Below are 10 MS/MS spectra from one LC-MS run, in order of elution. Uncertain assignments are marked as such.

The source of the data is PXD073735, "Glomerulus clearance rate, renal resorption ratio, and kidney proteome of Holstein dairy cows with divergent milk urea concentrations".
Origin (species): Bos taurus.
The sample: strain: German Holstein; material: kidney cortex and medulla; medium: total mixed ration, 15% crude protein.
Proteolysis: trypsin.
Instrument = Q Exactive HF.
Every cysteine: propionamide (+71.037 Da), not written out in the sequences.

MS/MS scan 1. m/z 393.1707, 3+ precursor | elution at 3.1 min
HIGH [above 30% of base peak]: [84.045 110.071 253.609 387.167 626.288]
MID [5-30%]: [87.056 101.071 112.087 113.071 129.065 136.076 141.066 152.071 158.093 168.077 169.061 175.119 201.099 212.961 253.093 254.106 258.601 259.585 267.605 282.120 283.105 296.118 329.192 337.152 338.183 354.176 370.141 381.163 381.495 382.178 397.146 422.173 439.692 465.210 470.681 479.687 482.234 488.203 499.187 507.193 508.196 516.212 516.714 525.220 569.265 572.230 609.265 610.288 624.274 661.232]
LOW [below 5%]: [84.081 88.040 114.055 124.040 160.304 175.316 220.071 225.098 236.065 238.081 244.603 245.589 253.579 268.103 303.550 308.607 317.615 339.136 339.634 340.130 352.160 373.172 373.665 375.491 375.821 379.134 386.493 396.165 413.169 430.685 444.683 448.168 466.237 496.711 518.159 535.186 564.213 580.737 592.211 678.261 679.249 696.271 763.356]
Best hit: no reliable match

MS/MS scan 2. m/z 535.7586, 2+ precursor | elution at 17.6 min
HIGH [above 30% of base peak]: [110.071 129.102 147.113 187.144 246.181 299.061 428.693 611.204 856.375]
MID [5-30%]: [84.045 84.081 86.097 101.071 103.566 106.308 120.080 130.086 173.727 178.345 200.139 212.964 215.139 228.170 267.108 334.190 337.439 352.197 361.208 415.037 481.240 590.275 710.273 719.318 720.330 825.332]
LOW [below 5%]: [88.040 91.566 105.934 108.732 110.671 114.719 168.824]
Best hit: TIHENDDVK
P(correct): 99%
PTMs: none
Intensity explained: 76%
Cleavages seen: 6 of 8
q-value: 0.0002
Taxon: Bos taurus
Assigned peaks: 84.045 Imm-E-H2O | 84.081 Imm-K-NH3 | 86.097 Imm-L/I | 88.040 Imm-D | 110.071 Imm-H | 129.102 y1-H2O | 130.086 y1-NH3 | 147.113 y1 | 187.144 a2 | 215.139 b2 | 228.170 y2-H2O | 246.181 y2 | 267.108 int. HE | 334.190 b3-H2O | 352.197 b3 | 361.208 y3 | 428.693 y7++ | 481.240 b4 | 590.275 y5 | 719.318 y6 | 825.332 b7 | 856.375 y7

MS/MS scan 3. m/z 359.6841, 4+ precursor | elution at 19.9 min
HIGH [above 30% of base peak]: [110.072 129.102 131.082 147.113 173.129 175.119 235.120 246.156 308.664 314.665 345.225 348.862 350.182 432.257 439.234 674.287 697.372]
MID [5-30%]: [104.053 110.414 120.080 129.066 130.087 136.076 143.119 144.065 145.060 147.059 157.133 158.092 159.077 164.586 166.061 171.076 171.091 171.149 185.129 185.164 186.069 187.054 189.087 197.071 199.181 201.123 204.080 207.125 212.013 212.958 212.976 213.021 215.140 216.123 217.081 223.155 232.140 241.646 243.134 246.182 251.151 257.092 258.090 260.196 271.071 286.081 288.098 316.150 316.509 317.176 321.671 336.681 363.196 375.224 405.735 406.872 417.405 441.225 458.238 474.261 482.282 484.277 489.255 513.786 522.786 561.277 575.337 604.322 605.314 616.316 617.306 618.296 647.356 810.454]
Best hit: SAGCPHLSGAHLGR picked at isotope +2
P(correct): 99%
PTMs: only the fixed ones
Intensity explained: 28%
Cleavages seen: 10 of 13
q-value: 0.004
Taxon: Bos taurus
Assigned peaks: 110.072 Imm-H | 131.082 a2 | 158.092 y1-NH3 | 159.077 b2 | 175.119 y1 | 232.140 y2 | 241.646 y4++ | 316.509 y9+++ | 345.225 y3 | 348.862 y10+++ | 405.735 y8++ | 406.872 y11+++ | 474.261 y9++ | 482.282 y4 | 513.786 y10-H2O++ | 522.786 y10++ | 697.372 y7 | 810.454 y8

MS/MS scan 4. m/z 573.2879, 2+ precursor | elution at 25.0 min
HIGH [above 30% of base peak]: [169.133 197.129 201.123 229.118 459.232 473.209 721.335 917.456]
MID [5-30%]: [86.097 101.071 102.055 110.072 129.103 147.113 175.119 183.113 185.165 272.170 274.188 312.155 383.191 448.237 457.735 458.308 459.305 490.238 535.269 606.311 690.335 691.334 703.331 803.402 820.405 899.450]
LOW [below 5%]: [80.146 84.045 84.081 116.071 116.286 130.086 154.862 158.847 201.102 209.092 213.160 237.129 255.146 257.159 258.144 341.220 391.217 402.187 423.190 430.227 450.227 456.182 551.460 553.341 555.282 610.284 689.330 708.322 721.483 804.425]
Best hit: VEPVDASGTE[+14.0157]K
P(correct): 75%
Assigned peaks: 84.045 Imm-E-H2O | 84.081 Imm-K-NH3 | 102.055 Imm-E | 129.103 y1-H2O | 130.086 y1-NH3 | 147.113 y1 | 169.133 int. PV-CO | 197.129 int. PV | 201.123 a2 | 229.118 b2 | 312.155 int. PVD | 383.191 int. PVDA | 391.217 y3 | 430.227 y4-H2O | 448.237 y4 | 450.227 y9-H2O++ | 459.232 y9++ | 535.269 y5 | 606.311 y6 | 703.331 y7-H2O | 721.335 y7 | 820.405 y8 | 899.450 y9-H2O | 917.456 y9

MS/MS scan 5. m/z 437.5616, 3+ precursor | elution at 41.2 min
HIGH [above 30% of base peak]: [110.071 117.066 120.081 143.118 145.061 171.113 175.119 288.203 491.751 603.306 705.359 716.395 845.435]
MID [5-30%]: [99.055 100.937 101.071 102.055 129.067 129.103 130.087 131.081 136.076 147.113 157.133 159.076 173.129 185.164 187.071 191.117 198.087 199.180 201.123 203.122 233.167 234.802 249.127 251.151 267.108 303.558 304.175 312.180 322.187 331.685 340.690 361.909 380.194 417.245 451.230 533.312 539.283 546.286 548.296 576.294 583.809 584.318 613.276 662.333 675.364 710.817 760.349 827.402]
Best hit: GSALHQ[+0.9840]LGEELR
P(correct): 99%
PTMs: deamidation on Q6
Intensity explained: 44%
Cleavages seen: 10 of 11
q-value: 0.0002
Taxon: Bos taurus
Assigned peaks: 102.055 Imm-E | 110.071 Imm-H | 117.066 a2 | 145.061 b2 | 175.119 y1 | 198.087 b3-H2O | 288.203 y2 | 322.187 int. ALH | 380.194 int. LHQ[+0.9840] | 417.245 y3 | 451.230 int. ALHQ[+0.9840] | 491.751 y8++ | 539.283 y9-H2O++ | 546.286 y4 | 548.296 y9++ | 583.809 y10++ | 603.306 y5 | 716.395 y6 | 845.435 y7

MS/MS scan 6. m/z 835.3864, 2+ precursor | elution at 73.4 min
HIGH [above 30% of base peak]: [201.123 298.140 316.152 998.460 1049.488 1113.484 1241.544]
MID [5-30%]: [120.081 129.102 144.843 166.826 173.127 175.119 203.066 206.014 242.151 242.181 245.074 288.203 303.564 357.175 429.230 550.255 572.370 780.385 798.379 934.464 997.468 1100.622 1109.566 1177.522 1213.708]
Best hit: DSLLQDGE[+14.0157]FTM[+15.9949]DLR
P(correct): 90%
PTMs: methylation on E8 and oxidation on M11
Intensity explained: 71%
Cleavages seen: 8 of 13
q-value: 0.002
Assigned peaks: 120.081 Imm-F | 173.127 int. SL-CO | 175.119 y1 | 201.123 int. SL | 203.066 b2 | 242.151 int. LQ | 288.203 y2 | 298.140 b3-H2O | 316.152 b3 | 357.175 int. LQD | 429.230 b4 | 798.379 y6 | 934.464 y8-CH4SO | 998.460 y8 | 1049.488 y9-CH4SO | 1113.484 y9 | 1241.544 y10

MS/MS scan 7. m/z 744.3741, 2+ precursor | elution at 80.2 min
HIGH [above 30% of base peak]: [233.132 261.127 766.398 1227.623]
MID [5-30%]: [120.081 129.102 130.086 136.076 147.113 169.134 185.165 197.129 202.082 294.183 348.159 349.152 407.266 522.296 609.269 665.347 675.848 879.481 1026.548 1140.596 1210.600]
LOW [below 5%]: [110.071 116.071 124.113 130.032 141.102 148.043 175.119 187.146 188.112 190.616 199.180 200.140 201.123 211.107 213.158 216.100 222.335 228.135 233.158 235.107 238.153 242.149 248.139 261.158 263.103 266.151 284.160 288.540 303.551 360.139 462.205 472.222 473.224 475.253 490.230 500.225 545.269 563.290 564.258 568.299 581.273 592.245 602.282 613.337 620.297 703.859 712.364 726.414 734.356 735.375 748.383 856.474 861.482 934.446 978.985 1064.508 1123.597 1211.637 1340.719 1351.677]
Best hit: M[+15.9949]LSNFLTE[+14.0157]DLFK
P(correct): 90%
PTMs: oxidation on M1 and methylation on E8
Intensity explained: 71%
Cleavages seen: 11 of 11
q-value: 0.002
Assigned peaks: 120.081 Imm-F | 129.102 y1-H2O | 130.086 y1-NH3 | 147.113 y1 | 197.129 b2-CH4SO | 201.123 int. LS | 202.082 int. SN | 233.132 a2 | 261.127 b2 | 261.158 int. FL | 284.160 b3-CH4SO | 294.183 y2 | 348.159 b3 | 349.152 int. SNF | 360.139 int. TE[+14.0157]D | 407.266 y3 | 462.205 b4 | 473.224 int. LTE[+14.0157]D | 522.296 y4 | 545.269 b5-CH4SO | 581.273 a5 | 592.245 b5-NH3 | 609.269 b5 | 665.347 y5 | 735.375 precursor-H2O++ | 748.383 y6-H2O | 766.398 y6 | 861.482 y7-H2O | 879.481 y7 | 1026.548 y8 | 1140.596 y9 | 1210.600 y10-NH3 | 1227.623 y10 | 1340.719 y11

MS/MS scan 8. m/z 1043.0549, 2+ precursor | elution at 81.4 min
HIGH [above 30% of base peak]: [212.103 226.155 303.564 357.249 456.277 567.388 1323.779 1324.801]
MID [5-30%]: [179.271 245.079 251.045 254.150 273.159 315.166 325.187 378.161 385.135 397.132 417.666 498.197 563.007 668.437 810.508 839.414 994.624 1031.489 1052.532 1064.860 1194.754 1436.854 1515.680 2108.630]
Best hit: GTDECAIESIALAATPIPKL picked at isotope +1
P(correct): 90%
PTMs: only the fixed ones
Intensity explained: 47%
Cleavages seen: 8 of 19
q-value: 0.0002
Assigned peaks: 226.155 int. PK | 245.079 int. DE | 357.249 y3 | 385.135 b4-H2O | 567.388 y5 | 668.437 y6 | 810.508 y8 | 994.624 y10 | 1194.754 y12 | 1323.779 y13 | 1436.854 y14

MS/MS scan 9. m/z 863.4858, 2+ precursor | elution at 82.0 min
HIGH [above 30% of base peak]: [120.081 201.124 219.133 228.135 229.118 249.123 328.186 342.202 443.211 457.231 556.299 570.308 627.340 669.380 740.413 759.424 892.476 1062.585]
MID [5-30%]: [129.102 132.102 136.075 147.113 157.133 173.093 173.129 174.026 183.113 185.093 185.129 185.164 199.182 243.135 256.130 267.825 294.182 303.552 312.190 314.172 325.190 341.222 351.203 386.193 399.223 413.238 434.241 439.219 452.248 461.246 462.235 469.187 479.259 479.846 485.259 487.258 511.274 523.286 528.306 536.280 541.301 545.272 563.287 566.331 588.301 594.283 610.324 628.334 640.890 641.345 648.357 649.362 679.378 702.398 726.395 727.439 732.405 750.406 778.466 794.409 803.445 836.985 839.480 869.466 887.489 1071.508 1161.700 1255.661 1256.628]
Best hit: VEIE[+14.0157]AIAVQGPLTTASL
P(correct): 90%
PTMs: methylation on E4
Intensity explained: 36%
Cleavages seen: 11 of 16
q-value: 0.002
Taxon: Bos taurus
Assigned peaks: 132.102 y1 | 201.124 a2 | 219.133 y2 | 229.118 b2 | 294.182 int. PLT-H2O | 312.190 int. PLT | 328.186 int. IE[+14.0157]A | 342.202 b3 | 386.193 int. EIE[+14.0157] | 399.223 int. E[+14.0157]AIA | 413.238 int. PLTT | 457.231 int. EIE[+14.0157]A | 485.259 b4 | 556.299 b5 | 669.380 b6 | 702.398 y7 | 740.413 b7 | 759.424 y8 | 839.480 b8 | 869.466 y9-H2O | 887.489 y9

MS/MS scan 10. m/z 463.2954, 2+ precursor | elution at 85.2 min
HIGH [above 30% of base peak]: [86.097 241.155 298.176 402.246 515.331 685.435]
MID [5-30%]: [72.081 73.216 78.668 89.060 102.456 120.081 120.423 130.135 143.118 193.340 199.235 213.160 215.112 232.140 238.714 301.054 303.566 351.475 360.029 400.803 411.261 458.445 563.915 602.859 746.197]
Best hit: [+27.9949]-VLGILGLGR
P(correct): 90%
PTMs: formylation on the N-terminus
Intensity explained: 75%
Cleavages seen: 5 of 8
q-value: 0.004
Taxon: Bos taurus
Assigned peaks: 72.081 Imm-V | 86.097 Imm-L/I | 213.160 a2 | 215.112 y2-NH3 | 232.140 y2 | 241.155 b2 | 298.176 b3 | 402.246 y4 | 411.261 b4 | 515.331 y5 | 685.435 y7